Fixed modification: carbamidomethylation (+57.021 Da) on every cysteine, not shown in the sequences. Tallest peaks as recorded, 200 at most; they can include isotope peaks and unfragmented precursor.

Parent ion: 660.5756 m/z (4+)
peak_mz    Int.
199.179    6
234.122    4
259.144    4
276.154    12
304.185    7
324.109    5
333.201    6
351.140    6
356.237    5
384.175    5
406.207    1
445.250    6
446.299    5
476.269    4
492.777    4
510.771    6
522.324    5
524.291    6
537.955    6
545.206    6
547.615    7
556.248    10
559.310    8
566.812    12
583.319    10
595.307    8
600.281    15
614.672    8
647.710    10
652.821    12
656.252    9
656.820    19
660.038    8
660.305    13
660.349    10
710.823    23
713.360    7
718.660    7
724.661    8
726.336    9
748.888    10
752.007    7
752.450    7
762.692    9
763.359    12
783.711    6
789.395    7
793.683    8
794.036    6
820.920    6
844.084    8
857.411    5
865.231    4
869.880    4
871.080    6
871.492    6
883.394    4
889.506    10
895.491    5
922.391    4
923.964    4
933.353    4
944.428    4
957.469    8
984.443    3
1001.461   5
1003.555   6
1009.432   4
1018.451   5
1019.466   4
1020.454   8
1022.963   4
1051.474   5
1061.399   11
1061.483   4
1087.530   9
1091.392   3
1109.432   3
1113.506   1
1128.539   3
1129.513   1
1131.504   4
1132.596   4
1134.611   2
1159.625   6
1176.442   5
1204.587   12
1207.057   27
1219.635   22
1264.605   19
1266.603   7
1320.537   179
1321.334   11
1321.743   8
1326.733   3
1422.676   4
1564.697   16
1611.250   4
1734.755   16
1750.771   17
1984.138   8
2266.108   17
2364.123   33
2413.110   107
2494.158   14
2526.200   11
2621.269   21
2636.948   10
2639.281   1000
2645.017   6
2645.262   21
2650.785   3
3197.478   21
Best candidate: LLQLHFHWGSPGHQGSEHSLDEK
Assignment confidence: 90%
Runners-up: none
Molecular formula: C118H171N35O35; Calculated mass: 2638.2677 Da; Matched intensity: 62%; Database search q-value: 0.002; Order taken from the database: Q3-L4, H5-F6, P11-H13, E17-D21, E22-K23
Assigned peaks:
276.154	y2
857.411	y7
944.428	y8
1001.461	y9
1129.513	y10
710.823	y13 2+
1564.697	y15
1750.771	y16
724.661	y19 3+
2413.110	y21
1207.057	y21 2+
2526.200	y22
752.450	b6
889.506	b7
445.250	b7 2+
1132.596	b9
566.812	b9 2+
1219.635	b10
2364.123	b21
556.248	y10-H2O 2+
1009.432	y18-NH3 2+
871.492	b7-H2O
199.179	a2
2639.281	precursor

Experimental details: Species sampled: Mus musculus. Recorded for this sample: material: kidney. The digestion used trypsin. The data come from timsTOF Pro. Processing: isotope clusters collapsed and converted to charge 1; other peaks left as measured.